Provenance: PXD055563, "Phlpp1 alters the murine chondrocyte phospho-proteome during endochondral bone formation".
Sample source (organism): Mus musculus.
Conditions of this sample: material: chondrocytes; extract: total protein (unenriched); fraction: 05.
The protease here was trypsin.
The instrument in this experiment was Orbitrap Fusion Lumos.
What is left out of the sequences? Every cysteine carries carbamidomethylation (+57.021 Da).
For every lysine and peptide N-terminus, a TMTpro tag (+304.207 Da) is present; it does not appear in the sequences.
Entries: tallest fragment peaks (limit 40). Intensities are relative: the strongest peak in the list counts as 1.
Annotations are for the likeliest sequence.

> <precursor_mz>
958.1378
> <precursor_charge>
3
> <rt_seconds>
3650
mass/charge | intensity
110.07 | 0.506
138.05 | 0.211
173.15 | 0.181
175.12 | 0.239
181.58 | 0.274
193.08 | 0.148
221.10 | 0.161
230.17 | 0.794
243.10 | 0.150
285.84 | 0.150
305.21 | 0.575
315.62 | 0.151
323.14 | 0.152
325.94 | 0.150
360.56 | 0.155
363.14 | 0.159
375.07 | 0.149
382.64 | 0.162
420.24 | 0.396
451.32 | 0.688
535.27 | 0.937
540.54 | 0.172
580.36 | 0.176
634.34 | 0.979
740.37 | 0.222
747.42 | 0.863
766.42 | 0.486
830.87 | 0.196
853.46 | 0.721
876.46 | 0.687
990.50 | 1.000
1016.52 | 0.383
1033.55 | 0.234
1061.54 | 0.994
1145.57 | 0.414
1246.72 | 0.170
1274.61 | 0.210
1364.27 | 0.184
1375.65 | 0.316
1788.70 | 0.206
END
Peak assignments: imm(H) = 110.07, whole tag = 305.21, b1 = 420.24, y1 = 451.32, b2 = 535.27, y2 = 580.36, b3 = 634.34, b11-H2O++ = 740.37, b4 = 747.42, y4 = 766.42, y5 = 853.46, b5 = 876.46, b6 = 990.50, y6 = 1016.52, a7 = 1033.55, b7 = 1061.54, y7 = 1145.57, y8 = 1274.61, y9 = 1375.65
Top candidate: DDVIENAPTTHTEEYSGEEK (99%)
Error: +0.3 ppm
Matched intensity: 71%
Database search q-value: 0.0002
From protein: Protein arginine N-methyltransferase 5 (Prmt5, A0A0R4J049)
Taxon: Mus musculus
Neutral mass: 2871.392 Da
Residues the ladder does not order: P8-H11, G17-E18